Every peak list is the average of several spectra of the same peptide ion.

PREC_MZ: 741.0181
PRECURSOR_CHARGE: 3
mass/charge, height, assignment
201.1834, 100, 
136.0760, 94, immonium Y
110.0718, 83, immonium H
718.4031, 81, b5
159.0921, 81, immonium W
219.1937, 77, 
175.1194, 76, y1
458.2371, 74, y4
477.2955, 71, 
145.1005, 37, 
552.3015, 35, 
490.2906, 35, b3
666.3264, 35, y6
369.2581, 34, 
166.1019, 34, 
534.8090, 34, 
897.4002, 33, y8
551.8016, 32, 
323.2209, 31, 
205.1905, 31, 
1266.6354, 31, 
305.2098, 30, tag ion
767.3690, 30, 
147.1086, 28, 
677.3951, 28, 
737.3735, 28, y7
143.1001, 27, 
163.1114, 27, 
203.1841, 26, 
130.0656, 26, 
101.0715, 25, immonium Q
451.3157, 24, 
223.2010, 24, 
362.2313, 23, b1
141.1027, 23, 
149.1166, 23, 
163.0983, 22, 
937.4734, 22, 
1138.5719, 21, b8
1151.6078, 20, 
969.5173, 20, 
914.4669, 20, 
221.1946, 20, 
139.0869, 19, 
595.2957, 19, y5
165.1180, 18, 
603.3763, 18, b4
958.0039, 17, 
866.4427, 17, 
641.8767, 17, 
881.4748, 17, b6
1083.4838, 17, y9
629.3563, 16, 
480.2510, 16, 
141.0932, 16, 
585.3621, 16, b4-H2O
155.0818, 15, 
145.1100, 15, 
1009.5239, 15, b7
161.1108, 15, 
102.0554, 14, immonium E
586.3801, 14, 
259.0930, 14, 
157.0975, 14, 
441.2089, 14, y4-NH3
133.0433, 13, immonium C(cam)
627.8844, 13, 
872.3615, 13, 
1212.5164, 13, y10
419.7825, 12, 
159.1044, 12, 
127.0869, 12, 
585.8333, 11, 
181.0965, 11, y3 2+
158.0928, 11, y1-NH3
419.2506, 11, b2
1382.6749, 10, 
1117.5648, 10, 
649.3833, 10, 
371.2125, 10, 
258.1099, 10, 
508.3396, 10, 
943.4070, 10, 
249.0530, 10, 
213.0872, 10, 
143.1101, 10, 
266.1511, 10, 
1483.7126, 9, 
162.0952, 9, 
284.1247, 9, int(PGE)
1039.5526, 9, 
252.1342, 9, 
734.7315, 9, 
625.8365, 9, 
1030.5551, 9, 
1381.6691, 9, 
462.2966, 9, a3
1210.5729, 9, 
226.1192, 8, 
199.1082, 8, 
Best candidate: (itraq8)-GGALDYQEWC(cam)AAHPGER
Est. probability: 99%
Modifications: an iTRAQ 8-plex tag on the N-terminus and carbamidomethylation on C10
Formula: C89[13C]7H141N28[15N]O30S
Theoretical neutral mass: 2220.0325 Da
Bond coverage: 15 of 16
Protein match: 3-octaprenyl-4-hydroxybenzoate carboxy-lyase (ubiD, P0AAB4)
Protein positions: 198-214
Residues the ladder does not order: G15-E16

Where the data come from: organism=Escherichia coli. MS2 fragmentation method: HCD.